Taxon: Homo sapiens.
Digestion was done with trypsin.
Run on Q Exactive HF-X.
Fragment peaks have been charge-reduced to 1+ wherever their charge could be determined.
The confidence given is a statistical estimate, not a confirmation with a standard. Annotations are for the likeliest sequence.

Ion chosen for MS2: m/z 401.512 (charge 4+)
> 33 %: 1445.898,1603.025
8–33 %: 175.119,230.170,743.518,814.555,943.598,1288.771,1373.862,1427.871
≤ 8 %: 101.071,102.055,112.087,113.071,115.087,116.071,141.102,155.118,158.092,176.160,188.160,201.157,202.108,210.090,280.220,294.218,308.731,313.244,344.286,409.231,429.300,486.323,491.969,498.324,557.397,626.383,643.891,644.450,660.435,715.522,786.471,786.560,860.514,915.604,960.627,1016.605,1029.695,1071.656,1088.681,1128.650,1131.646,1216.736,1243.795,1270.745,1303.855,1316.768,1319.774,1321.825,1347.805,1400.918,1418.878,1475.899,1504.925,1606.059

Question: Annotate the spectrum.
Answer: 175.12 (y1 +R); 660.44 (y3 +QK[TMT6plex]); 860.51 (y5 +AE); 1016.61 (y7 +GV); 294.22 (b1²⁺ +[TMT6plex]-K[TMT6plex]); 644.45 (b2 +G); 743.52 (b3 +V); 814.56 (b4 +A); 943.60 (b5 +E); 1071.66 (b6 +Q); 158.09 (y1-NH3); 715.52 (a3); 786.56 (a4); 915.60 (a5); 1603.03 (prec); 101.07 (imm(Q)); 102.06 (imm(E)); 112.09 (imm(R-NH3)); 230.17 (cleaved tag)

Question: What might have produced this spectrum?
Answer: [TMT6plex]-K[TMT6plex]GVAEQK[TMT6plex]R (almost certain, 99%)

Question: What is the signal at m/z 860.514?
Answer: Peak at m/z 860.514, assigned y5: the last 5 residues (AEQKR), charge 1+.

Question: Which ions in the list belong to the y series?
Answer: y1, y3, y5 and y7.

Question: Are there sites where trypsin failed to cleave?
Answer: The chain stayed uncut after K1 and K7, which makes 2.

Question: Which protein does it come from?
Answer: DNA-dependent protein kinase catalytic subunit (PRKDC, P78527), residues 2746 to 2753.